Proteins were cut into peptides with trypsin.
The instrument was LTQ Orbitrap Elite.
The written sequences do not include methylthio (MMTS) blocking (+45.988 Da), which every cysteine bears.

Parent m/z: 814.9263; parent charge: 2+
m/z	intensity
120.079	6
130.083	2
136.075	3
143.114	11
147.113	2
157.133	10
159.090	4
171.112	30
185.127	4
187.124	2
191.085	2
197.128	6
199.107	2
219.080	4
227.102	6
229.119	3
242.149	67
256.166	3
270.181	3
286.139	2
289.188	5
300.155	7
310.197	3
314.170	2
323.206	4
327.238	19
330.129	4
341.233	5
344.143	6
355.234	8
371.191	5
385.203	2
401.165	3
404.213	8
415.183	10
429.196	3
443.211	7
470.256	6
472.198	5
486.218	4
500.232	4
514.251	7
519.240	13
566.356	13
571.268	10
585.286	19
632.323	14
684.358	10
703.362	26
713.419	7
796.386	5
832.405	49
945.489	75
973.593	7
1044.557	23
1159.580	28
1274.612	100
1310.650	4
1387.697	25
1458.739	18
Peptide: VAAIDDVIDAIDEAAK, 0.98
Chemical formula: C70H117N17O27
Calculated monoisotopic mass: 1627.8305 Da
Error: +4.6 ppm
Cleavages seen: 9 of 15
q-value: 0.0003
Order not fixed by the main ion series: V1-A2, D9-E13
Explained peaks: y_1 (147.113) | int AI-CO (157.133) | b_2 (171.112) | int AI (185.127) | int ID (229.119) | b_3 (242.149) | int AAI (256.166) | y_3 (289.188) | int AID (300.155) | a_4 (327.238) | int DDV (330.129) | int IDD (344.143) | b_4 (355.234) | int AAID (371.191) | int AIDD (415.183) | int AIDE (429.196) | int IDDV (443.211) | b_5 (470.256) | b_6 (585.286) | b_7 (684.358) | y_8 (832.405) | y_9 (945.489) | y_10 (1044.557) | y_11 (1159.580) | y_12 (1274.612) | y_13 (1387.697) | y_14 (1458.739)